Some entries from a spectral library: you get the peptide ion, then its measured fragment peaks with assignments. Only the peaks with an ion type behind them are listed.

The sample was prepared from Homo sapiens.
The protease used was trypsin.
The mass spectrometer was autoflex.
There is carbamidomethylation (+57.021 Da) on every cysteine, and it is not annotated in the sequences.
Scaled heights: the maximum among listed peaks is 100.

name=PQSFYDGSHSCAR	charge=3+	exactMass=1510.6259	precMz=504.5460
# M/Z  height [%]  Ion
359.162  15  y6^2+
389.157  23  y3-NH3
445.183  18  y8^2+
493.216  73  y4
498.876  18  parent-NH3^3+
526.712  29  y9^2+
630.277  33  y5
699.285  37  y12-NH3^2+
717.301  15  y6
774.331  92  y7
889.355  100  y8
1052.412  40  y9
Match confidence: 99%